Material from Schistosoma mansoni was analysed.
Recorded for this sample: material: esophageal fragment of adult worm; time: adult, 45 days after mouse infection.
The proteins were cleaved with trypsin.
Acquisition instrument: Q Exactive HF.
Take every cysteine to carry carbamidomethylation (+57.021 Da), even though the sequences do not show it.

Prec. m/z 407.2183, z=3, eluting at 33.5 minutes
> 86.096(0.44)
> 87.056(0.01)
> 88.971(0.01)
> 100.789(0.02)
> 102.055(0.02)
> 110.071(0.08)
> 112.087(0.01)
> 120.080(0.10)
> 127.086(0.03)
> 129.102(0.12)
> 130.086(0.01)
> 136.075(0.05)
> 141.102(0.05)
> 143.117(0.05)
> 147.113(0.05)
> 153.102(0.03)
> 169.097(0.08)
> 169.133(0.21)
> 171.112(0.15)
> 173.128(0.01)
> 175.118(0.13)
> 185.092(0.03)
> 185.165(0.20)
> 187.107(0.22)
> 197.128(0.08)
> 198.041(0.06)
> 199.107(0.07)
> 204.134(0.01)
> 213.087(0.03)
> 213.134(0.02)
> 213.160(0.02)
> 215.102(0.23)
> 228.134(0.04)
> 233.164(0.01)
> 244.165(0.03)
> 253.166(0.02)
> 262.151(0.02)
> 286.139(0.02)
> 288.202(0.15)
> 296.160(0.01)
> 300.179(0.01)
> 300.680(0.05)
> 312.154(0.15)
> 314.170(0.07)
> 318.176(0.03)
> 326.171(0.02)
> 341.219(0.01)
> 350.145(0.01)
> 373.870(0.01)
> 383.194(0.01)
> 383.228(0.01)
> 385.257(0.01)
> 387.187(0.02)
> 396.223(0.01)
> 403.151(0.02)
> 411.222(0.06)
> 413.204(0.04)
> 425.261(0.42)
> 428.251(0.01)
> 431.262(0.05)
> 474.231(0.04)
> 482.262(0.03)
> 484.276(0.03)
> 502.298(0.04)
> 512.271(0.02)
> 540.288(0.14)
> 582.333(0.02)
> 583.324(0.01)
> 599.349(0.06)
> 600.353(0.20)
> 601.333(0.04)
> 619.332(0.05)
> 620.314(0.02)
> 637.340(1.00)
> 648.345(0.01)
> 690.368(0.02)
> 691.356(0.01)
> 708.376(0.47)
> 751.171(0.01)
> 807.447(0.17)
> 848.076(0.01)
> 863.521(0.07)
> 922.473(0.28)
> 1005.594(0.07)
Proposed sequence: TPVDVAPDHLR (almost certain, 99%)
Modified residues: none
Theoretical neutral mass: 1218.6357 Da
Mass error: -2.1 ppm
Share of listed intensity explained: 73%
Bonds covered: 9 of 10
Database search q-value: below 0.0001
Observed mass: 1218.633 Da
Peak labels:
y5 637.34
y6 708.38
immonium L/I 86.10
y3 425.26
y8 922.47
int(VD) 215.10
int(VD-CO) 187.11
int(PV-CO) 169.13
y7 807.45
int(PVD) 312.15
a2 171.11
y2 288.20
y4 540.29
y1 175.12
int(PV) 197.13
immonium H 110.07
int(AP) 169.10
int(VDV) 314.17
b2 199.11
int(PVDV) 411.22
int(AP-CO) 141.10
y5-H2O 619.33
b4 413.20
int(PD) 213.09
int(PVDVA) 482.26
a5 484.28
int(PD-CO) 185.09
y5-NH3 620.31
int(DVA) 286.14
b5 512.27
y6-H2O 690.37
y3^2+ 213.13
int(PDH) 350.15
y6-NH3 691.36
int(DVAP) 383.19
immonium R-NH3 112.09
Likely also present: VIPALNGK (2+), giving y1 147.11, y2 204.13, b2 213.16, y3 318.18, y4 431.26, y5 502.30, y6 599.35